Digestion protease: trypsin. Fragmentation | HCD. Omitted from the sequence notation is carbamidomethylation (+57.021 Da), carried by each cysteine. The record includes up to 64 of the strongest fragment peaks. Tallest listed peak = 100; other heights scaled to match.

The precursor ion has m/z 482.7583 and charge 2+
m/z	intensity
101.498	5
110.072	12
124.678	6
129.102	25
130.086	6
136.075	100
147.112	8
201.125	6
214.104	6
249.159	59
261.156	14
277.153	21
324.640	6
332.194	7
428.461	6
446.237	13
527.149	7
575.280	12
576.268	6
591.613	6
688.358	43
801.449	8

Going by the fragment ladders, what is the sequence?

A neutral mass of 963.502 Da follows from the precursor at m/z 482.7583 with charge 2+.

y ions, from the C-terminus, starting at water plus a proton (19.018):
y1 147.112: +128.094 = K
y2 261.156: +114.044 = N
y3 332.194: +71.038 = A
y4 446.237: +114.043 = N
y5 575.280: +129.043 = E
y6 688.358: +113.078 = L/I
y7 801.449: +113.091 = L/I
Between the last y ion and the whole peptide (MH+): 163.06 = Y

The matched peptide reads YLIENANK and has a calculated mass of 963.503 Da. Caveat: nothing in these steps tells L from I.

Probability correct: 99%
Annotation: y1-H2O = 129.102, y1-NH3 = 130.086, imm Y = 136.075, y1 = 147.112, a2 = 249.159, y2 = 261.156, b2 = 277.153, y3 = 332.194, y4 = 446.237, y5 = 575.280, y6 = 688.358, y7 = 801.449